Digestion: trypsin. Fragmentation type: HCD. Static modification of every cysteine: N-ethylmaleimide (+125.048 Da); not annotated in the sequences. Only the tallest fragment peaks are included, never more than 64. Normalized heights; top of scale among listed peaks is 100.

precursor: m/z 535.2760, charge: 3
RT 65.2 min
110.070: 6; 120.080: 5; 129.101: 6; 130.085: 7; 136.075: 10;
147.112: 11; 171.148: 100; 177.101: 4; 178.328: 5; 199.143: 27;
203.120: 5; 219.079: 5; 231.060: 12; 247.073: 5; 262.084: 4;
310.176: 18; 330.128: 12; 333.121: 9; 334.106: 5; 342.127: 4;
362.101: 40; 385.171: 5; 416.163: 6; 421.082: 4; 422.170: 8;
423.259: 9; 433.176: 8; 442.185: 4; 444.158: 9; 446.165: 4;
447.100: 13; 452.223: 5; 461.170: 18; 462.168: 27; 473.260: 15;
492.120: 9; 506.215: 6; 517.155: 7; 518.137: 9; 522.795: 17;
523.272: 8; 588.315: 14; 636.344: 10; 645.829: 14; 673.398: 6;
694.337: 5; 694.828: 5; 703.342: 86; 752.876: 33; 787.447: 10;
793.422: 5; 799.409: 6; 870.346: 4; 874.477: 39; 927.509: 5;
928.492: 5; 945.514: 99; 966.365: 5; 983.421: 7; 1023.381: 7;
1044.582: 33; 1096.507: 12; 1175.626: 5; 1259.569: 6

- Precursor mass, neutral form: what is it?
  Subtract 1.00728 from the m/z and multiply the result by 3: 1602.806 Da.

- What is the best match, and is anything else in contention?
  VVDDMVASNHLLYK, almost certain, 99%

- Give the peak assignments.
  Imm-H = 110.070 | y1-H2O+ = 129.101 | y1-NH3+ = 130.085 | Imm-Y = 136.075 | y1+ = 147.112 | a2+ = 171.148 | b2+ = 199.143 | internal DM-CO = 219.079 | internal DD = 231.060 | internal DM = 247.073 | y2+ = 310.176 | internal VDD = 330.128 | internal DDM = 362.101 | y3+ = 423.259 | internal SNHL = 452.223 | internal VDDM = 461.170 | y8++ = 473.260 | y9++ = 522.795 | y10++ = 588.315 | y11++ = 645.829 | y5+ = 673.398 | y12-H2O++ = 694.337 | y12-NH3++ = 694.828 | y12++ = 703.342 | y13++ = 752.876 | y6+ = 787.447 | y7+ = 874.477 | y8-H2O+ = 927.509 | y8-NH3+ = 928.492 | y8+ = 945.514 | y9+ = 1044.582 | y10+ = 1175.626

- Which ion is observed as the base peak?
  m/z 171.148, ion a2+, the first 2 residues (VV), charge 1+, minus CO.

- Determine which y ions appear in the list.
  y1, y2, y3, y5, y6, y7, y8, y9, y10, y11, y12 and y13.

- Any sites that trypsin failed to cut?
  None present.